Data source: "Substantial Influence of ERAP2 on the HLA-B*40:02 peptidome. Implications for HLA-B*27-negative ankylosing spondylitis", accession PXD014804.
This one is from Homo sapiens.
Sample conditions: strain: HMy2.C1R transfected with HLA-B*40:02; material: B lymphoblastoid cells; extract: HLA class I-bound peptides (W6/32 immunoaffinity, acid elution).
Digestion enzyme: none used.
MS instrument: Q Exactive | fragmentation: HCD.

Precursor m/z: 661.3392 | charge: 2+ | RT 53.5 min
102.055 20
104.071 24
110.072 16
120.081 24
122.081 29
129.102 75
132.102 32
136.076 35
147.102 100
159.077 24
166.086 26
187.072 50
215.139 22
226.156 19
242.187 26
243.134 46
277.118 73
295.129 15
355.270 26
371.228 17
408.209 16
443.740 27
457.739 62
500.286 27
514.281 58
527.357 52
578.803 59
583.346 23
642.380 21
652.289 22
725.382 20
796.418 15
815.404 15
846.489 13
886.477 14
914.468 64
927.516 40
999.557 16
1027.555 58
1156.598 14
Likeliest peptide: KERTNEGVIEF (probable, 90%)
PTMs: none
Elemental formula: C57H92N16O20
Calculated monoisotopic mass: 1320.6674 Da
Explained intensity: 40%
Backbone bonds with an ion: 4 of 10
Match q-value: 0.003
Protein: Serine/arginine-rich splicing factor 6 (SRSF6, Q13247)
Neutral mass: 1320.664 Da
Residues the ladder does not order: K1-G7
Peak assignments:
102.055: immonium E
120.081: immonium F
166.086: y1
277.118: y2-H2O
295.129: y2
408.209: y3
457.739: b8++
514.281: b9++
578.803: b10++
815.404: b7
886.477: a8
914.468: b8
999.557: a9
1027.555: b9
1156.598: b10